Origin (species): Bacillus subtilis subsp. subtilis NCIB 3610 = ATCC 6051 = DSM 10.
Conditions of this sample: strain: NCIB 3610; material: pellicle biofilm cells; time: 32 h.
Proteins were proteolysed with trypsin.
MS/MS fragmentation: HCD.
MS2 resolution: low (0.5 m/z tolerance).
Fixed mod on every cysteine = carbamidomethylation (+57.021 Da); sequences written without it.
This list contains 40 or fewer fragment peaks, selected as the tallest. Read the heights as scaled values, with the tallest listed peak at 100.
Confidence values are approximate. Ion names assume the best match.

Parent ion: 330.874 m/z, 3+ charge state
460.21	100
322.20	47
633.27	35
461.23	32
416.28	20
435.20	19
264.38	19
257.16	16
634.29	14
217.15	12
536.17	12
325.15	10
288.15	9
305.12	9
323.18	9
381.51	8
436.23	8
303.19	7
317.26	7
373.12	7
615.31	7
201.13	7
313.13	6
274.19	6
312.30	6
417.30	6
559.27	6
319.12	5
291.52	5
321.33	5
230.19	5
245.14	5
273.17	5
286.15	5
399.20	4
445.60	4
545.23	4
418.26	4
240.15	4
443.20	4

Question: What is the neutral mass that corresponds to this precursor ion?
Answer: It comes to 989.600 Da, via (m/z − 1.00728) × 3.

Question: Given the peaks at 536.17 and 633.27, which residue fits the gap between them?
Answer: A residue mass of 97.05, that of proline (P), matches the observed gap of 97.10.

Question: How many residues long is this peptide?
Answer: A total of 8 residues.

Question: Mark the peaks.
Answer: y2 (322.20); y5 (633.27); y3 (435.20); y5 isotope (634.29); y4 (536.17); p-H2O+++ (325.15); y2-NH3 (305.12); y6++ (381.51); y5++ (317.26); b2 (230.19)

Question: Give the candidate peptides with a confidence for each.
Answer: TKKPTIFR
Probability: 99%
Close rivals: -

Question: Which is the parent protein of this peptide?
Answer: Isoleucine--tRNA ligase (ileS, Q45477), residues 399 to 406.

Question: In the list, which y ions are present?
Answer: y2, y3, y4, y5 and y6.